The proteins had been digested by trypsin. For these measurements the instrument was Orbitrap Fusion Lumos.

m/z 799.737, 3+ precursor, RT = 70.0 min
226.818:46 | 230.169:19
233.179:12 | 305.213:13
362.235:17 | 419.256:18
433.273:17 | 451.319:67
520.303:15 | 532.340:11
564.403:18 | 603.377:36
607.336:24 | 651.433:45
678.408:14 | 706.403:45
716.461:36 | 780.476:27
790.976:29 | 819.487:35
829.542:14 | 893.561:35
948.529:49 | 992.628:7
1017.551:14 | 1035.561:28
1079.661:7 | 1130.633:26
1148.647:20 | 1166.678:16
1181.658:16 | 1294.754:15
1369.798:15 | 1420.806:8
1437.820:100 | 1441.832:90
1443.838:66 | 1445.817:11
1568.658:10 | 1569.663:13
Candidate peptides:
1. (tmtpro)-NLALLPSGSDSYDTFHRAE - good
Modified residues: a TMTpro tag on the N-terminus; Elemental formula: C99[13C]7H162N26[15N]2O35; Theoretical neutral mass: 2396.1933 Da; Share of listed intensity explained: 14%; Bond coverage: 5 of 18; From protein: Small ribosomal subunit protein bS18 (rpsR, Q6MPB8); Taxon: Bdellovibrio bacteriovorus; Termini: one end was not made by the enzyme; Order not fixed by the main ion series: P6-E19
Annotated peaks:
226.818:46 <n/a> | 230.169:19 <n/a>
233.179:12 <n/a> | 305.213:13 <cleaved tag>
362.235:17 <n/a> | 419.256:18 <b(1)>
433.273:17 <n/a> | 451.319:67 <n/a>
520.303:15 <n/a> | 532.340:11 <b(2)>
564.403:18 <n/a> | 603.377:36 <b(3)>
607.336:24 <n/a> | 651.433:45 <n/a>
678.408:14 <n/a> | 706.403:45 <n/a>
716.461:36 <b(4)> | 780.476:27 <n/a>
790.976:29 <n/a> | 819.487:35 <n/a>
829.542:14 <b(5)> | 893.561:35 <n/a>
948.529:49 <n/a> | 992.628:7 <n/a>
1017.551:14 <n/a> | 1035.561:28 <n/a>
1079.661:7 <n/a> | 1130.633:26 <n/a>
1148.647:20 <n/a> | 1166.678:16 <n/a>
1181.658:16 <n/a> | 1294.754:15 <n/a>
1369.798:15 <n/a> | 1420.806:8 <n/a>
1437.820:100 <n/a> | 1441.832:90 <n/a>
1443.838:66 <n/a> | 1445.817:11 <n/a>
1568.658:10 <y(14)> | 1569.663:13 <y(14) isotope>